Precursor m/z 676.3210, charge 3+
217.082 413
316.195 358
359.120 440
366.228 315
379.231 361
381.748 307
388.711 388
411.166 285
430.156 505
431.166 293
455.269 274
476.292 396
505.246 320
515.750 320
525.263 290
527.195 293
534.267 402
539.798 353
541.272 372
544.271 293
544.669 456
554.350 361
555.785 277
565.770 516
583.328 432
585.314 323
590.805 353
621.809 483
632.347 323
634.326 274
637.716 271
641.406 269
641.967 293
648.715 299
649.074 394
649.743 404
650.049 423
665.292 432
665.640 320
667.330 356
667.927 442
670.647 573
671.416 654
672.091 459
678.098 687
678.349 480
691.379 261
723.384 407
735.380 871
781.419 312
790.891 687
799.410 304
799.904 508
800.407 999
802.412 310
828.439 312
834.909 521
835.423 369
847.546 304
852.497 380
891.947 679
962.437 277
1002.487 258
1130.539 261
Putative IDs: {"DENAQNIISAVAHEMEQK": "fairly high"}
Formula: C83H135N25O32S
Calculated mass: 2025.9426 Da
Share of listed intensity explained: 24%
Bond coverage: 6 of 17
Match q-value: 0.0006
Observed mass: 2025.941 Da
Order not shown by the fragments: D1-E2, I8-K18
Ions assigned: 217.082: a2, 359.120: b3, 430.156: b4, 527.195: int(HEME), 621.809: y11(2+), 670.647: precursor-17(3+), 678.349: y12(2+), 735.380: y13(2+), 790.891: y14-17(2+), 799.410: y14(2+), 834.909: y15(2+), 891.947: y16(2+)

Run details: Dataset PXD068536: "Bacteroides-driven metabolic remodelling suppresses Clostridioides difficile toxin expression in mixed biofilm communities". Sample origin: Phocaeicola dorei CL02T00C15. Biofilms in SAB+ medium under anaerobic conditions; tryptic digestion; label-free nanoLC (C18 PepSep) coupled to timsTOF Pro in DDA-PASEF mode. Recorded for this sample: strain: CL02T00C15; medium: SAB+ broth. Digestion: trypsin. Measurements were performed with timsTOF Pro as the instrument.